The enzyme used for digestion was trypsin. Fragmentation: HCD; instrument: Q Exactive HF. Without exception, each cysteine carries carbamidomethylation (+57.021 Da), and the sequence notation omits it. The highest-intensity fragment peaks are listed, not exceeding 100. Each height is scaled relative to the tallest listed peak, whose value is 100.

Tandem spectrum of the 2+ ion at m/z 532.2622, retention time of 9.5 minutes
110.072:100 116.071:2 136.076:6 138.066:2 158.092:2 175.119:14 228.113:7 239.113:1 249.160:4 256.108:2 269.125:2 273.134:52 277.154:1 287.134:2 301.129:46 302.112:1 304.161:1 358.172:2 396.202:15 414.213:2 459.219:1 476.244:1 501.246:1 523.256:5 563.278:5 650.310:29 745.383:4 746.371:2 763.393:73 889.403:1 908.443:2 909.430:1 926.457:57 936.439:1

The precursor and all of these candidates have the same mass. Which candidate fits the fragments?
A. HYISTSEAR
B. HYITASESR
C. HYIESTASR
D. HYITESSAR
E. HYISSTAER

E, HYISSTAER. How many b and y ions does each candidate match? 9 for A, 7 for B, 7 for C, 7 for D and 11 for E.

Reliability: 0.99
Peaks accounted for: 110.072 = Imm-H; 763.393 = y7; 926.457 = y8; 273.134 = a2; 301.129 = b2; 650.310 = y6; 396.202 = b3-H2O; 175.119 = y1; 136.076 = Imm-Y; 563.278 = y5; 523.256 = precursor-H2O++; 745.383 = y7-H2O; 249.160 = internal-YI-CO; 414.213 = b3; 746.371 = y7-NH3; 158.092 = y1-NH3; 287.134 = y2-NH3; 908.443 = y8-H2O; 358.172 = y3-NH3; 459.219 = y4-NH3; 476.244 = y4; 277.154 = internal-YI; 889.403 = b8; 909.430 = y8-NH3; 304.161 = y2; 501.246 = b4